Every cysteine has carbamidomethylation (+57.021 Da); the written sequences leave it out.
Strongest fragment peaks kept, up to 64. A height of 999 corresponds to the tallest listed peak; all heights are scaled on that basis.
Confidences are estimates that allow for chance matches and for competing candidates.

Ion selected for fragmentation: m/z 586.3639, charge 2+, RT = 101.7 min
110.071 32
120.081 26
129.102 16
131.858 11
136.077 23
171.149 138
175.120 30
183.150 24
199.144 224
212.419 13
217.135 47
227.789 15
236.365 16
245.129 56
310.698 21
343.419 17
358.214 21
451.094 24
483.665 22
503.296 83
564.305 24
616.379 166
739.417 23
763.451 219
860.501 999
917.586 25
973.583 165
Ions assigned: 120.08 is Imm-F, 171.15 is a(2)+, 175.12 is y(1)+, 199.14 is b(2)+, 217.14 is int(PF-CO), 245.13 is int(PF), 358.21 is int(LPF), 503.30 is y(4)+, 616.38 is y(5)+, 763.45 is y(6)+, 860.50 is y(7)+, 973.58 is y(8)+
Best hit: VVLPFLSQIR
Posterior probability: 0.99
Formula: C56H94N14O13
Backbone bonds with an ion: 6 of 9
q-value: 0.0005
Protein: Cytochrome c oxidase subunit 2 (COII, D8WYI2)
Precursor neutral mass: 1170.713 Da
Order not shown by the fragments: S7-I9

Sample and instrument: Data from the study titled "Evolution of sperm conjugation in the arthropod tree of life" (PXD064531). Sample conditions: organism: Lepyronia quadrangularis; material: spermatostyles (pooled from several males); extract: SDS-PAGE gel slice, in-gel tryptic digest; fraction: gel slice 4. The proteins were cleaved with trypsin. What were the spectra measured on? Orbitrap Fusion Lumos.